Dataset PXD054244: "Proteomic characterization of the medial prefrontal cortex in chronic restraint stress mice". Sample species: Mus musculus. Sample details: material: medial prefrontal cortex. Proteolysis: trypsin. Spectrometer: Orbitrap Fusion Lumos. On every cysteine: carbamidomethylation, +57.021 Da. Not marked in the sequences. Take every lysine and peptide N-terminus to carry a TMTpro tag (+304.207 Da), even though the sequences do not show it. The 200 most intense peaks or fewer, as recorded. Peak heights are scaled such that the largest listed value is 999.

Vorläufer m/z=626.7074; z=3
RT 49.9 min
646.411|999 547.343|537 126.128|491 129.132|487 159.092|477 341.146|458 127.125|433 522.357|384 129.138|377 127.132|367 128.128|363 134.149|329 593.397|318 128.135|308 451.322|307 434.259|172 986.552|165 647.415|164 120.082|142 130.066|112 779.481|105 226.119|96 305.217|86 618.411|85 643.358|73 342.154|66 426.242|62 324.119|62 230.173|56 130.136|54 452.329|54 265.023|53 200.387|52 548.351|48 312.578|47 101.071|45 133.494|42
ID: ELVPQDLWAAK
Confidence in the match: firm
Molecular formula: C75[13C]14H142N16[15N]4O23 | Explained intensity: 91% | Cleavages seen: 8 of 10 | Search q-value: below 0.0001 | From protein: Integrator complex subunit 10 (Ints10, Q8K2A7) | Location: 16-26 | Neutral mass: 1877.100 Da | Order not shown by the fragments: P4-D6
Marked peaks: 101.071 [imm. Q] | 126.128 [reporter] | 127.125 [reporter] | 127.132 [reporter] | 128.128 [reporter] | 128.135 [reporter] | 129.132 [reporter] | 129.138 [reporter] | 130.136 [reporter] | 134.149 [reporter] | 159.092 [imm. W] | 226.119 [int(PQ)] | 305.217 [whole tag] | 341.146 [int(PQD)] | 434.259 [b1] | 451.322 [y1] | 452.329 [y1 M+1] | 522.357 [y2] | 547.343 [b2] | 548.351 [b2 M+1] | 593.397 [y3] | 618.411 [a3] | 646.411 [b3] | 647.415 [b3 M+1] | 779.481 [y4] | 986.552 [b6]